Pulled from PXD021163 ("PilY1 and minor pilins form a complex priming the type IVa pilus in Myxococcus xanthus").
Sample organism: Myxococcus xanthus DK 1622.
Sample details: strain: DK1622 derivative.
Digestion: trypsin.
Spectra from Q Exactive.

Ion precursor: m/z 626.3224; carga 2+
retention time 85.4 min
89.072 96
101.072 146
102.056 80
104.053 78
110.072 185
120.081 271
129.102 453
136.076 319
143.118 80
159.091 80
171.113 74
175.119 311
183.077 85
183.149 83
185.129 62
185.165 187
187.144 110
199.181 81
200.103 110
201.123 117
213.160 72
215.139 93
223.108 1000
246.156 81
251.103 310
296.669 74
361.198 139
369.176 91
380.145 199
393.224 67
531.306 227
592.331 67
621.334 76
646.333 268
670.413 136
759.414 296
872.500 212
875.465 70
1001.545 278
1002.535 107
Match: SYELLDWVAR 0.99
Mods: none
Molecular formula: C58H86N14O17
Calculated mass: 1250.6295 Da
Error: +0.6 ppm
Bonds covered: 7 of 9
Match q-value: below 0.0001
Source protein: OmpA domain protein (MXAN_4799, Q1D313)
Protein positions: 512-521
Protein's organism: Myxococcus xanthus
Residues whose order the peaks leave open: S1-Y2, W7-V8
Labelled peaks: y1 175.119, y2 246.156, y4 531.306, y5 646.333, y6 759.414, y7 872.500, y8 1001.545, b2 251.103, b3 380.145, a2 223.108, int(VA-CO) 143.118, int(VA) 171.113, immonium E 102.056, immonium Y 136.076, immonium W 159.091